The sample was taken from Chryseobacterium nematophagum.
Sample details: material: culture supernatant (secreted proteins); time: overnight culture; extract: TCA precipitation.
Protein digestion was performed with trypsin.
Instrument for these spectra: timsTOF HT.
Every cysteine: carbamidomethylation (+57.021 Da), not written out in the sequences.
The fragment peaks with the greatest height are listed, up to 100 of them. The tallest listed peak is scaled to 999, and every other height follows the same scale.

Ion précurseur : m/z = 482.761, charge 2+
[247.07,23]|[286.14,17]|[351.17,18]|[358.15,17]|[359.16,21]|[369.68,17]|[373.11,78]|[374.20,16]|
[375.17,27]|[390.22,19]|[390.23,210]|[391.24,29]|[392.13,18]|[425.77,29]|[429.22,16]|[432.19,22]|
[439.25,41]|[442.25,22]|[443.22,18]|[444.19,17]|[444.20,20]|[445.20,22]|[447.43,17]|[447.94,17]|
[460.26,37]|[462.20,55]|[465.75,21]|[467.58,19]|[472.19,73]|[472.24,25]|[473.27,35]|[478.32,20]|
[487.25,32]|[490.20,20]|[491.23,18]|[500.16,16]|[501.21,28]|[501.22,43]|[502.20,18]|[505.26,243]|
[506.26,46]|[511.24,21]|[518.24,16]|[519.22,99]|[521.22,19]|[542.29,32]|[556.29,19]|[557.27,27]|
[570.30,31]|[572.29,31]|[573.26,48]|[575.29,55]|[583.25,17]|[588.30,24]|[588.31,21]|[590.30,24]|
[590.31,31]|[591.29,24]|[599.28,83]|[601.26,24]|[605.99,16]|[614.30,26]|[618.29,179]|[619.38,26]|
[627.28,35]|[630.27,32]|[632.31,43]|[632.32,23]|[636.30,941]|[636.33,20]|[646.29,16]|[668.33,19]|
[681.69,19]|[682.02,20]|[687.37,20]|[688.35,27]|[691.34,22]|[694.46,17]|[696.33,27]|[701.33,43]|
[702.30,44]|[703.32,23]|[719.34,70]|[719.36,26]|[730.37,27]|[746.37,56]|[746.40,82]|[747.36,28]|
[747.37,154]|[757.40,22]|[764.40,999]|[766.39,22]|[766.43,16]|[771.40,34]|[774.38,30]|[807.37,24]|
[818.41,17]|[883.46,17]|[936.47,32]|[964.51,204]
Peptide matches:
  SLKMDGSVK	0.99
Mods: none | Calculated mass: 963.5059 Da | Intensity explained: 63% | From protein: Trigger factor (D1631_06480, A0A3M7LB21) | Taxon: Chryseobacterium nematophagum | Precursor neutral mass: 963.507 Da | Residues whose order the peaks leave open: none
Matched peaks: 247.07 = internal MD, 351.17 = b7-H2O^2, 359.16 = internal DGSV, 375.17 = internal KMD, 390.23 = y4, 432.19 = internal KMDG, 439.25 = y8^2, 442.25 = b4-H2O, 460.26 = b4, 487.25 = y5-H2O, 505.26 = y5, 557.27 = b5-H2O, 575.29 = b5, 614.30 = b6-H2O, 618.29 = y6-H2O, 632.31 = b6, 636.30 = y6, 701.33 = b7-H2O, 719.34 = b7, 746.40 = y7-H2O, 747.37 = y7-NH3, 764.40 = y7, 818.41 = b8, 964.51 = p